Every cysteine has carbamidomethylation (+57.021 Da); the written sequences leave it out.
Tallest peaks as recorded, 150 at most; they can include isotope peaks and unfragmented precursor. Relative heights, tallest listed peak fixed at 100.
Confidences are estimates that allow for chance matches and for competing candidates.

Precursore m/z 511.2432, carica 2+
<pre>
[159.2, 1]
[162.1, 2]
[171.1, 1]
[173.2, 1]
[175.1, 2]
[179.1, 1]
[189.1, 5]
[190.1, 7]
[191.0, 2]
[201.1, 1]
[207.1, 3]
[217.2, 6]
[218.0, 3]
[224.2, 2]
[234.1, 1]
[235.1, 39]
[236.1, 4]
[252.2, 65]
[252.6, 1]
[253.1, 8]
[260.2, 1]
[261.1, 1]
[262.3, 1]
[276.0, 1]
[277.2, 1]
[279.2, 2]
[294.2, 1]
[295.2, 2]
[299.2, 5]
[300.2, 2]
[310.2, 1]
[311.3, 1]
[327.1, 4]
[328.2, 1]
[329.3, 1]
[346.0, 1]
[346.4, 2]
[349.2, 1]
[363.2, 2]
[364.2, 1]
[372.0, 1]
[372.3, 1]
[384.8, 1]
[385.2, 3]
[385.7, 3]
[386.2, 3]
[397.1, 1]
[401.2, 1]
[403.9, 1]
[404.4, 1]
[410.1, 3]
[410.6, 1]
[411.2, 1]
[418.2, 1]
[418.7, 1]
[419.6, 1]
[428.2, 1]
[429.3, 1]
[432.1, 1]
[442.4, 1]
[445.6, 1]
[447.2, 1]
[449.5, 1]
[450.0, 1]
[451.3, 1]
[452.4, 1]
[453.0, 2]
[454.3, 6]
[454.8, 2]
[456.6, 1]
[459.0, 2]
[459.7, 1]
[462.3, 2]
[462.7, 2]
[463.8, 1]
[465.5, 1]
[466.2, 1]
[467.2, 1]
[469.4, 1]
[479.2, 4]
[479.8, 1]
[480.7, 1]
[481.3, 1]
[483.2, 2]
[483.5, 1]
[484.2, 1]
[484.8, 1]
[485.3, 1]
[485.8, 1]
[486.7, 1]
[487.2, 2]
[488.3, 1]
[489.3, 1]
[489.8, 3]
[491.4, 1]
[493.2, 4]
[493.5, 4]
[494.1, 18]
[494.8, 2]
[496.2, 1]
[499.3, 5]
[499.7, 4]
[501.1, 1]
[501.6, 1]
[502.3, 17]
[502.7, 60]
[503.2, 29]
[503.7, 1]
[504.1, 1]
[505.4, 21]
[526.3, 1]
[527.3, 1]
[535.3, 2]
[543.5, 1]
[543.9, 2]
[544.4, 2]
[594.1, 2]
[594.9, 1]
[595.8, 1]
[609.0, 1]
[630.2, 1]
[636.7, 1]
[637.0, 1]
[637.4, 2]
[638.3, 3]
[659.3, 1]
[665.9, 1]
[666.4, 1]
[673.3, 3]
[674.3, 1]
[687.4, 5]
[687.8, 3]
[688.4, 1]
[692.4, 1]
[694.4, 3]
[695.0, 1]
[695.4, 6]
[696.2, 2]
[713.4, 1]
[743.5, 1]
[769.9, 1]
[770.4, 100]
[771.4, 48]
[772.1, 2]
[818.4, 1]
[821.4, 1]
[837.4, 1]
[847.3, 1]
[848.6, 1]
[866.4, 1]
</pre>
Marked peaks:
y1 175.1
y5 673.3
y6 770.4
b2 252.2
b2-NH3 235.1
b4-NH3 479.2
a2 224.2
precursor-H2O++ 502.3
precursor-NH3++ 503.2
y5 13C 674.3
y6 13C 771.4
ID: NHPFYTSR
Conf.: confident, 99%
Modifications: none
Formula: C46H64N14O13
Theoretical neutral mass: 1020.4777 Da
Intensity explained: 48%
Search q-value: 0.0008
From protein: cGMP-dependent protein kinase (AB1Y20_003883, A0AB34J666)
Protein positions: 892-899
Species: Prymnesium parvum
Measured neutral mass: 1020.472 Da

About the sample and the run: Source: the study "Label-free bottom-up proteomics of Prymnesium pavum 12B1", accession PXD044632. Source organism: Prymnesium parvum. The sample: strain: 12B1; material: lyophilized cell pellet; extract: tryptic peptides (urea/SDS lysate). Proteins were proteolysed with trypsin. Recorded with CID fragmentation (instrument: Orbitrap Fusion). Expect fragment mass errors of up to 0.5 m/z.